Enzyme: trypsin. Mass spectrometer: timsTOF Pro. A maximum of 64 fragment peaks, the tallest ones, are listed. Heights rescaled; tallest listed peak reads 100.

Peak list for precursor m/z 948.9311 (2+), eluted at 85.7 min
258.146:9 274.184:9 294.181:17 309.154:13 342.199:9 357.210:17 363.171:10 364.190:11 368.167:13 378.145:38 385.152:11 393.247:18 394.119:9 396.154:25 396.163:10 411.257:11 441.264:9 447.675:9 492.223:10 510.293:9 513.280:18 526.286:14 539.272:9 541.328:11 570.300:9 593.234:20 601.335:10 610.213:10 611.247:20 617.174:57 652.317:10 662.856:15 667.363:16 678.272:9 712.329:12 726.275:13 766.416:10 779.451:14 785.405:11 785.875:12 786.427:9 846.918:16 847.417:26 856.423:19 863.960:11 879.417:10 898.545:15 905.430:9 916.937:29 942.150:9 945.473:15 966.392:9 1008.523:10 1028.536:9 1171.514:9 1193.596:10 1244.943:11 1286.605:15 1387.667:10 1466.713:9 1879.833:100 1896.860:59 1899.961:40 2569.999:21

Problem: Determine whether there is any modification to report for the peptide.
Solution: Yes. Modification entry: oxidation on M1 and carbamidomethylation on C11.

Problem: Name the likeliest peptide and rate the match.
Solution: M[Oxidation]TFNTDYDNLC[Carbamidomethyl]IVFK, 99%

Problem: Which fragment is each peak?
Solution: y2 = 294.181 | y3 = 393.247 | y6 = 779.451 | y8 = 1008.523 | y10 = 1286.605 | y11 = 1387.667 | b3 = 396.163 | b5 = 611.247 | b6 = 726.275 | b3-H2O = 378.145 | b5-H2O = 593.234 | a3 = 368.167 | p = 1896.860

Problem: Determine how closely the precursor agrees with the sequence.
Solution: m/z (calc) = 948.9290; error = +2.3 ppm.

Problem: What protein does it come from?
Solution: Copper transport protein ctr6 (ctr6, Q9USV7), residues 16 to 30.